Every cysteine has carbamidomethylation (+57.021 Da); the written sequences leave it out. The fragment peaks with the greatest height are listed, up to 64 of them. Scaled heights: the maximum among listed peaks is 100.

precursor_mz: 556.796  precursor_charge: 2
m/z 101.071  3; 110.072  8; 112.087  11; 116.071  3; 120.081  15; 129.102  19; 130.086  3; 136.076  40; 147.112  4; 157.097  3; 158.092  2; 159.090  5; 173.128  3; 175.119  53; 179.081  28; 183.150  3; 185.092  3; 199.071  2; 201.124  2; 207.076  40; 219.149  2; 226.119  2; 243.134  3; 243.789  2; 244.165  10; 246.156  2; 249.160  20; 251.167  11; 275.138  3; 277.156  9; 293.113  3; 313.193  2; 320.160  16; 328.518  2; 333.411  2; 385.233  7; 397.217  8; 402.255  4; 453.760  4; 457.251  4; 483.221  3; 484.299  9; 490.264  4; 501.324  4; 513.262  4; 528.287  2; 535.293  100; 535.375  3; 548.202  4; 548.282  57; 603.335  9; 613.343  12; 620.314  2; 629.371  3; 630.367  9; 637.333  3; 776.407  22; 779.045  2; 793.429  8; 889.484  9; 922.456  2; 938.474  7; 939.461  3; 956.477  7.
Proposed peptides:
* [Carbamyl]-YLYEVARR (confidence 90%)
Modifications: carbamylation on the N-terminus; Backbone bonds with an ion: 6 of 7
Ion assignments:
548.282 parent-NH3^2
175.119 y1
207.076 b1
136.076 imm(Y)
179.081 a1
776.407 y6-NH3
249.160 internal LY-CO
320.160 b2
613.343 y5-NH3
251.167 y4^2
112.087 imm(R-NH3)
889.484 y7-NH3
630.367 y5
484.299 y4-NH3
277.156 internal LY
793.429 y6
397.217 y6^2
385.233 y3-NH3
938.474 b7
501.324 y4
402.255 y3
453.760 y7^2
293.113 internal YE
483.221 b3
158.092 y1-NH3

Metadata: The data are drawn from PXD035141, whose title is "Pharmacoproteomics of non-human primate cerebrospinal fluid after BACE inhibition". The sample was obtained from Macaca mulatta. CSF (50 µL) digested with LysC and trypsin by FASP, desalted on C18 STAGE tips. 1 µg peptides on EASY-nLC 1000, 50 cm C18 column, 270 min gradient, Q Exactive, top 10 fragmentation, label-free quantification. Sample details: material: cerebrospinal fluid. Digestion was done with trypsin. The peptide ions were fragmented by HCD; the mass spectrometer was Q Exactive.